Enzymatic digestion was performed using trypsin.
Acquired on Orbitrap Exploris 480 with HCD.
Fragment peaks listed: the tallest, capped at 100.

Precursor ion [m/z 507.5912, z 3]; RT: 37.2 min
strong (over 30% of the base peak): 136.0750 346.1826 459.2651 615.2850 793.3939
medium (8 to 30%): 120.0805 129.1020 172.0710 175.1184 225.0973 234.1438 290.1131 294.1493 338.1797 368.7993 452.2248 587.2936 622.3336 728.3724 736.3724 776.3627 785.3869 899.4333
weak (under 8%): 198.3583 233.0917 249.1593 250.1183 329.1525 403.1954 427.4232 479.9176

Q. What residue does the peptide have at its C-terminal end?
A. Arginine, i.e. R.

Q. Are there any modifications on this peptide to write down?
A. The answer is no.

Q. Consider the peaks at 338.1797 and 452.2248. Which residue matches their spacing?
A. It works out to 114.0451, which fits asparagine (N) (residue mass 114.0429).

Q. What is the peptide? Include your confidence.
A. SHLNYLGNYLGNR
Confidence in the match: 0.99
Close rivals: n/a

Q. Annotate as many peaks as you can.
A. 175.1184 y1 +R, 346.1826 y3 +GN, 459.2651 y4 +L, 622.3336 y5 +Y, 736.3724 y6 +N, 793.3939 y7 +G, 225.0973 b2 +SH, 338.1797 b3 +L, 452.2248 b4 +N, 615.2850 b5 +Y, 728.3724 b6 +L, 785.3869 b7 +G, 899.4333 b8 +N, 329.1525 y3-NH3, 776.3627 y7-NH3, 587.2936 a5, 172.0710 internal GN, 136.0750 immonium Y